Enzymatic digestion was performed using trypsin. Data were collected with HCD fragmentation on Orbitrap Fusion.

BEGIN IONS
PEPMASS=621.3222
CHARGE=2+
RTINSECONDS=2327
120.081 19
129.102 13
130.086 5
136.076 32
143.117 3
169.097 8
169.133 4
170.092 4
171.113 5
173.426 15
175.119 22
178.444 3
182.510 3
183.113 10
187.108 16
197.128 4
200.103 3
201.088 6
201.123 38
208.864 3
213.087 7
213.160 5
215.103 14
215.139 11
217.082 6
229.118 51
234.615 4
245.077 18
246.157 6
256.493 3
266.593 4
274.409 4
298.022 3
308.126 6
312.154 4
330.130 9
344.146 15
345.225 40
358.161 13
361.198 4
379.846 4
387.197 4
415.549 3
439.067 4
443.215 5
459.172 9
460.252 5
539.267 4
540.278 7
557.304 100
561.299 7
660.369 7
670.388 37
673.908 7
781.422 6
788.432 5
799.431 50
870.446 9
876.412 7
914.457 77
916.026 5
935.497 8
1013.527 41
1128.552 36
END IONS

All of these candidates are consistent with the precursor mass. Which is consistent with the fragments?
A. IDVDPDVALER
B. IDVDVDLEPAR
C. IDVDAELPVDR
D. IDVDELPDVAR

Choice D, IDVDELPDVAR.

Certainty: 99%
Explained peaks: 143.117 internal-VA-CO; 171.113 internal-VA; 175.119 y_1; 187.108 internal-DV-CO; 201.123 a_2; 213.087 internal-PD; 215.103 internal-DV; 217.082 internal-DE-CO; 229.118 b_2; 245.077 internal-DE; 246.157 y_2; 312.154 internal-PDV; 330.130 internal-DVD; 344.146 internal-VDE; 345.225 y_3; 358.161 internal-DEL; 443.215 b_4; 459.172 internal-DVDE; 460.252 y_4; 540.278 y_5-NH3; 557.304 y_5; 670.388 y_6; 781.422 y_7-H2O; 799.431 y_7; 914.457 y_8; 1013.527 y_9; 1128.552 y_10